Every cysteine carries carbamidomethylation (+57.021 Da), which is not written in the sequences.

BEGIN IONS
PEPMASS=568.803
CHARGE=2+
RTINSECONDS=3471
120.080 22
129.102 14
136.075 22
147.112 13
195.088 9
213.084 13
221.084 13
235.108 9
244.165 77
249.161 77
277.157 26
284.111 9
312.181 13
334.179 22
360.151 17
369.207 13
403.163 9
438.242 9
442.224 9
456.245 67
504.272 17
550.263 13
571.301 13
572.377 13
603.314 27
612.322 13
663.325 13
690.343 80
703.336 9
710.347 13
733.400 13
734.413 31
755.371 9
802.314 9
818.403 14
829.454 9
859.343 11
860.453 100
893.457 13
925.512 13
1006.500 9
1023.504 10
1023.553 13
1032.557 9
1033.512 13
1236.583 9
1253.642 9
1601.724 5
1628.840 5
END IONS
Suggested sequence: LYGISFPDPK
ID confidence: 50%
Also possible: IYGISFPDPK 50%
These differ only by I and L, which have the same mass.
Measured neutral mass: 1135.591 Da
Fragment ions (best match): 860.453 y(8), 690.343 y(6), 244.165 y(2), 249.161 a(2), 456.245 y(4), 603.314 y(5), 277.157 b(2), 120.080 immonium F, 334.179 b(3), 136.075 immonium Y, 129.102 y(1)-18, 147.112 y(1), 893.457 b(8), 1023.504 y(9), 235.108 int. SF, 438.242 y(4)-18, 1006.500 y(9)-17

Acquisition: The sample comes from Cyprinus carpio. Digested with trypsin. Acquisition was done on TripleTOF 5600.